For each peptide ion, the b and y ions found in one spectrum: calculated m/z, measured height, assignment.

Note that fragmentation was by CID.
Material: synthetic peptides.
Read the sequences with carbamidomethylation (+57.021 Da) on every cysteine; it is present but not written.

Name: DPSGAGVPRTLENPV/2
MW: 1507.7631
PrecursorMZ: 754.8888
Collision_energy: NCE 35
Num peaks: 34
215.14 50 y2
300.12 20 b3
329.18 60 y3
357.14 30 b4
428.18 110 b5
458.22 30 y4
463.26 30 y8++
469.74 40 b10++
485.20 80 b6
526.28 30 b11++
541.30 250 y10++
571.31 60 y5
576.82 20 y11++
584.27 729 b7
590.80 60 b12++
605.33 10 y12++
647.82 210 b13++
648.85 70 y13++
672.36 40 y6
681.32 60 b8
696.35 290 b14++
697.38 300 y14++
828.46 30 y7
837.42 20 b9
925.51 999 y8
938.47 40 b10
1024.58 60 y9
1051.55 70 b11
1081.60 240 y10
1152.64 50 y11
1180.60 140 b12
1209.66 40 y12
1294.64 340 b13
1296.69 10 y13

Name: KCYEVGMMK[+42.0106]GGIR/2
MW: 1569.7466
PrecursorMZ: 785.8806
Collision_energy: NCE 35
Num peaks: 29
288.20 20 y2
289.13 50 b2
345.22 20 y3
369.17 20 b6++
402.25 160 y4
434.69 40 b7++
452.20 50 b3
495.76 120 y9++
572.35 180 y5
581.24 110 b4
641.82 100 y11++
642.28 30 b11++
680.31 240 b5
698.82 10 b12++
703.39 270 y6
721.83 330 y12++
737.33 50 b6
834.43 230 y7
868.37 90 b7
891.45 999 y8
990.52 420 y9
999.41 70 b8
1119.56 260 y10
1169.52 90 b9
1226.54 20 b10
1282.63 370 y11
1283.56 320 b11
1396.64 60 b12
1442.66 260 y12

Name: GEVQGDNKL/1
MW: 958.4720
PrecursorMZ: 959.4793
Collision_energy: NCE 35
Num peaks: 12
286.14 30 b3
374.24 330 y3
414.20 50 b4
471.22 30 b5
489.27 90 y4
546.29 619 y5
586.25 140 b6
674.35 130 y6
700.29 330 b7
773.42 999 y7
828.38 400 b8
902.46 20 y8

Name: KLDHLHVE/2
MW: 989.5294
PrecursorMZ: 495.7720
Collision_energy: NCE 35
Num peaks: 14
242.19 18 b2
247.13 107 y2
247.64 36 b4++
357.21 89 b3
372.71 71 b6++
375.18 125 y6++
384.19 89 y3
422.25 999 b7++
431.72 196 y7++
607.36 36 b5
634.33 89 y5
744.42 71 b6
749.36 71 y6
862.44 18 y7

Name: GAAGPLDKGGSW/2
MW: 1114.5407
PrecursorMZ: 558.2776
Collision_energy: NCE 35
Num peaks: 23
200.10 40 b3
205.10 200 y1
257.12 200 b4
292.13 100 y2
384.21 10 b9++
406.17 30 y4
430.22 539 y8++
456.23 40 b11++
458.73 559 y9++
467.26 110 b6
494.25 999 y10++
529.77 110 y11++
534.27 110 y5
582.29 50 b7
649.29 180 y6
710.38 50 b8
762.38 50 y7
767.40 30 b9
824.43 140 b10
859.43 649 y8
911.46 400 b11
916.45 270 y9
987.49 20 y10

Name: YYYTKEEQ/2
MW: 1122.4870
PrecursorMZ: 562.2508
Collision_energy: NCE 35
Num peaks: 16
276.12 10 y2
327.13 360 b2
399.19 20 y6++
405.16 10 y3
424.69 20 b6++
480.72 40 y7++
489.22 60 b7++
490.20 140 b3
533.26 110 y4
591.24 40 b4
634.30 190 y5
719.34 20 b5
797.37 999 y6
848.38 10 b6
960.43 40 y7
977.43 90 b7

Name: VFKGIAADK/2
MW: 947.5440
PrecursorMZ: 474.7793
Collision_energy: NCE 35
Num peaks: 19
147.11 90 y1
247.14 160 b2
262.14 50 y2
333.18 60 y3
344.21 10 b7++
351.71 609 y7++
375.24 70 b3
401.73 50 b8++
404.21 180 y4
425.25 589 y8++
432.26 70 b4
517.30 90 y5
545.34 80 b5
574.32 999 y6
616.38 50 b6
687.42 50 b7
702.41 869 y7
802.45 200 b8
849.48 80 y8

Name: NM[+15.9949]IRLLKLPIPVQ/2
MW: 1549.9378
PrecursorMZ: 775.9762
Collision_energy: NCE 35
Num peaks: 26
343.20 500 y3
454.30 16 y8++
456.28 31 y4
499.81 31 b8++
531.27 47 b4
548.34 31 b9++
553.33 234 y5
588.89 47 y10++
604.88 109 b10++
644.35 47 b5
645.44 109 y11++
653.41 125 b11++
666.42 219 y6
702.94 624 b12++
718.95 109 y12++
757.44 453 b6
794.51 62 y7
885.53 203 b7
907.60 31 y8
998.62 484 b8
1020.68 31 y9
1095.67 31 b9
1176.78 47 y10
1208.75 999 b10
1289.87 31 y11
1404.88 62 b12

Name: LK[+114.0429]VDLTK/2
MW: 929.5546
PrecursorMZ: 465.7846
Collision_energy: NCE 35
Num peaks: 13
147.11 60 y1
248.16 80 y2
342.21 20 b5++
356.23 230 b2
361.24 320 y3
409.24 260 y6++
455.30 90 b3
476.27 140 y4
570.32 220 b4
575.34 999 y5
683.41 90 b5
784.46 150 b6
817.48 120 y6

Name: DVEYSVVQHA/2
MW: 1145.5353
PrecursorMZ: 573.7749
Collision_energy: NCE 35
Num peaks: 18
215.10 340 b2
227.11 130 y2
344.15 400 b3
355.17 150 y3
402.21 10 y7++
454.24 999 y4
466.73 410 y8++
507.21 410 b4
516.26 120 y9++
529.25 979 b9++
553.31 310 y5
594.24 160 b5
640.34 869 y6
693.31 300 b6
792.38 220 b7
803.40 909 y7
920.44 110 b8
932.45 759 y8

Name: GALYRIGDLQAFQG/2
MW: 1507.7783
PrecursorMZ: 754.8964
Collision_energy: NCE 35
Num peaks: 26
242.15 20 b3
351.17 90 y3
405.21 30 b4
422.20 90 y4
544.30 20 b10++
550.26 140 y5
561.31 180 b5
579.82 170 b11++
634.33 90 y11++
653.35 400 b12++
663.35 90 y6
674.40 180 b6
690.87 100 y12++
717.38 999 b13++
726.39 20 y13++
731.42 90 b7
778.37 30 y7
835.39 80 y8
846.45 150 b8
948.48 140 y9
959.53 340 b9
1087.59 440 b10
1104.58 60 y10
1158.63 290 b11
1267.64 20 y11
1305.69 310 b12

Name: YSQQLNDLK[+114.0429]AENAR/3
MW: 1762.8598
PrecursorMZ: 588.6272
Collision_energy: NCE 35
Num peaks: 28
175.12 20 y1
246.16 40 y2
251.10 90 b2
360.20 150 y3
379.16 40 b3
401.71 390 y6++
458.25 370 y7++
489.24 400 y4
507.22 200 b4
515.77 190 y8++
560.28 999 y5
572.79 260 y9++
602.80 70 b9++
620.30 160 b5
629.33 250 y10++
638.32 40 b10++
693.36 160 y11++
702.84 40 b11++
734.35 70 b6
757.39 360 y12++
759.86 30 b12++
795.38 30 b13++
800.91 250 y13++
802.42 190 y6
849.37 150 b7
915.50 20 y7
962.46 70 b8
1030.53 20 y8

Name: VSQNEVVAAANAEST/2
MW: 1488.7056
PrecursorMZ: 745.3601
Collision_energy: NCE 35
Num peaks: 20
315.17 50 b3
336.14 20 y3
407.18 20 y4
429.21 10 b4
521.22 360 y5
558.25 130 b5
592.26 769 y6
657.32 280 b6
663.29 460 y7
734.33 350 y8
756.39 270 b7
827.43 450 b8
833.40 460 y9
898.46 999 b9
932.47 190 y10
969.50 659 b10
1061.51 10 y11
1083.54 60 b11
1154.58 30 b12
1283.62 100 b13